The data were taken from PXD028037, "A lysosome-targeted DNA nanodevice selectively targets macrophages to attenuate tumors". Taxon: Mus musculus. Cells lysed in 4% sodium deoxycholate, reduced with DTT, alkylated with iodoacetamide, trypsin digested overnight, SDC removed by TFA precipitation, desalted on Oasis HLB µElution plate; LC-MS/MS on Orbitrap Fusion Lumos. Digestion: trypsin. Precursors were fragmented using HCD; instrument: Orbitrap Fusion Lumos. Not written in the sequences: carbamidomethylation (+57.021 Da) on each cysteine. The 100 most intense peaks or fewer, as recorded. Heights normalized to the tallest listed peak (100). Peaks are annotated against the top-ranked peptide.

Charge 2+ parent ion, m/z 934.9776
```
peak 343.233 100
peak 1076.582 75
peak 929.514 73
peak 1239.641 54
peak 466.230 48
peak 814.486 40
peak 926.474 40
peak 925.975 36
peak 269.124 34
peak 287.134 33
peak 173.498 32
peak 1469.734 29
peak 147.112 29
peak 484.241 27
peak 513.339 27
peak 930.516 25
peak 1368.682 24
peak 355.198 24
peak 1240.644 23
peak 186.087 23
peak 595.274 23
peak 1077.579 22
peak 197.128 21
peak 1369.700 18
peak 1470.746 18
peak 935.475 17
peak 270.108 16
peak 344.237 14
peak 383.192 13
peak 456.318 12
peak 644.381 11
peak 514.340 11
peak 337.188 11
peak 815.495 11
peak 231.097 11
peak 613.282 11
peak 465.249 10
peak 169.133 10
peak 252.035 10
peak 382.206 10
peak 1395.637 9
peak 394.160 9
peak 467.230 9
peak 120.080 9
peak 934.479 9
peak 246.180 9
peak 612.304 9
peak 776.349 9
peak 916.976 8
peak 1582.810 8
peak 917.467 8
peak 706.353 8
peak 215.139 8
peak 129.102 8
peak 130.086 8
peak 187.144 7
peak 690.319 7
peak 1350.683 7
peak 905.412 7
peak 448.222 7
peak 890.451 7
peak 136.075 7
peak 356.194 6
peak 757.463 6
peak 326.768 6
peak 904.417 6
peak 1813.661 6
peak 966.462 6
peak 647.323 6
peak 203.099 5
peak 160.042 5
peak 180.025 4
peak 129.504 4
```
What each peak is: 147.112 is y1 +K, 246.180 is y2 +V, 343.233 is y3 +P, 456.318 is y4 +L, 513.339 is y5 +G, 644.381 is y6 +M, 757.463 is y7 +L, 814.486 is y8 +G, 929.514 is y9 +N[+0.9840], 1076.582 is y10 +F, 1239.641 is y11 +Y, 1368.682 is y12 +E, 1469.734 is y13 +T, 1582.810 is y14 +L, 186.087 is b2 +QG, 287.134 is b3 +T, 129.102 is y1-H2O, 130.086 is y1-NH3, 1350.683 is y12-H2O, 269.124 is b3-H2O, 270.108 is b3-NH3, 382.206 is b4-H2O, 383.192 is b4-NH3, 484.241 is b5-NH3, 612.304 is b6-H2O, 613.282 is b6-NH3, 776.349 is b7-NH3, 1395.637 is b13-H2O, 925.975 is precursor-H2O++, 169.133 is int PV-CO, 187.144 is int TL-CO, 197.128 is int PV, 215.139 is int TL, 231.097 is int TE, 394.160 is int TEY, 120.080 is F immonium, 136.075 is Y immonium, 344.237 is y3 isotope, 514.340 is y5 isotope, 815.495 is y8 isotope, 926.474 is precursor-H2O++ isotope, 930.516 is y9 isotope, 1077.579 is y10 isotope, 1240.644 is y11 isotope, 1470.746 is y13 isotope
Possible identities:
* QGTLTEYFN[+0.9840]GLMGLPVK [0.99]
Monoisotopic mass: 1867.9390 Da | Bonds covered: 15 of 16 | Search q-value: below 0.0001 | Protein match: Neutrophil cytosol factor 1 (Ncf1, Q09014) | Residues: 91-107 | Species: Mus musculus | Observed mass: 1867.941 Da